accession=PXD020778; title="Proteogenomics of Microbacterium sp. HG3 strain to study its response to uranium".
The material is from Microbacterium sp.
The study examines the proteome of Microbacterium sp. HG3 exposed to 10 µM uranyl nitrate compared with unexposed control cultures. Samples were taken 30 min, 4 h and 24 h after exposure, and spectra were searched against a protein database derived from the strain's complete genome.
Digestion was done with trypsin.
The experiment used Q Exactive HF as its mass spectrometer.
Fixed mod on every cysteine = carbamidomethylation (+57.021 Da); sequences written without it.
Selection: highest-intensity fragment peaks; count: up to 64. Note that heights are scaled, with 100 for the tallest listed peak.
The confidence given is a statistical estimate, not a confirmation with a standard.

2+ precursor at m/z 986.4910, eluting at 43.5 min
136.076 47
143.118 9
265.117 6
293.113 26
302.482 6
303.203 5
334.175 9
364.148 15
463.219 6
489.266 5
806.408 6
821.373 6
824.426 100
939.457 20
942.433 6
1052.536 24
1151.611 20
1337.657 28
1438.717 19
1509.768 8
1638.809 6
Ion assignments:
m/z 136.08: imm Y
m/z 143.12: a2
m/z 265.12: internal YE-CO
m/z 293.11: internal YE
m/z 303.20: y3
m/z 334.18: b3
m/z 364.15: internal YEA
m/z 463.22: b4
m/z 489.27: y5
m/z 806.41: y8-H2O
m/z 821.37: b8
m/z 824.43: y8
m/z 939.46: y9
m/z 1052.54: y10
m/z 1151.61: y11
m/z 1337.66: y13
m/z 1438.72: y14
m/z 1509.77: y15
m/z 1638.81: y16
Leading candidate: AVYEATGEVIDPHTADGVK
Reliability: very high, 99%
Modified residues: none | Precursor error: +4.5 ppm | Matched intensity: 97% | Precursor neutral mass: 1970.967 Da | Order not shown by the fragments: A1-Y3, G7-E8, P12-T14, A15-D16, G17-K19